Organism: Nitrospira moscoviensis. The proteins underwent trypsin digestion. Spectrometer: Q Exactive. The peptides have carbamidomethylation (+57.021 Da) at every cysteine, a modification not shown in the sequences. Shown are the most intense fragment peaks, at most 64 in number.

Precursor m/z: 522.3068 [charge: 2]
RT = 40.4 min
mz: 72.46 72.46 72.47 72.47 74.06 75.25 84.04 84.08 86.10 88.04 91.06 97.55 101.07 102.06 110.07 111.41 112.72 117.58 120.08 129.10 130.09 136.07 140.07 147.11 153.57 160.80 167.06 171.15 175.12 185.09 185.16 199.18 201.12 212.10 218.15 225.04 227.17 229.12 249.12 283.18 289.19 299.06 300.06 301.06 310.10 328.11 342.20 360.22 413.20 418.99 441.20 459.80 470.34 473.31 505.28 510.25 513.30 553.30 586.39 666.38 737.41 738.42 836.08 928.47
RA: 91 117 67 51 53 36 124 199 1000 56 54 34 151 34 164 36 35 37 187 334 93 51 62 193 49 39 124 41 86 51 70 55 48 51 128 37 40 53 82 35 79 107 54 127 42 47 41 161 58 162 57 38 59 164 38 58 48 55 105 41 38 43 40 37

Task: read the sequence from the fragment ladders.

Precursor m/z = 522.3068, charge = 2+, neutral mass = 1042.599 Da.

y series, read from the C-terminus, beginning at water plus a proton (19.018):
y1 147.11: +128.09 = K
y2 218.15: +71.04 = A
y3 289.19: +71.04 = A
y4 360.22: +71.03 = A
y5 473.31: +113.09 = L/I
y6 586.39: +113.08 = L/I
Difference between MH+ and the last y ion: 457.22 = a stretch that the mass alone does not identify

These steps get as far as [gap 457.22]LLAAAK, leaving the gaps open. Mass does not tell L from I, so L stands for either.

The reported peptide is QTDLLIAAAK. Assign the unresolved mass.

457.22 Da is QTDL, whose residues add up to 457.217.
Whole peptide: calculated 1042.602 Da, measured 1042.599.

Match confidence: high
Interpreted peaks: {"147.11": "y1", "218.15": "y2", "289.19": "y3", "360.22": "y4", "473.31": "y5", "586.39": "y6", "129.10": "y1-H2O", "130.09": "y1-NH3", "201.12": "y2-NH3", "212.10": "b2-H2O", "328.11": "b3-NH3", "441.20": "b4-NH3", "553.30": "b5-H2O", "666.38": "b6-H2O", "737.41": "b7-H2O", "101.07": "a1", "513.30": "prec-H2O^2", "199.18": "internal LL-CO", "227.17": "internal LL", "229.12": "internal DL", "342.20": "internal DLL", "74.06": "imm T", "84.04": "imm Q-NH3", "84.08": "imm K-NH3", "86.10": "imm L/I", "88.04": "imm D"}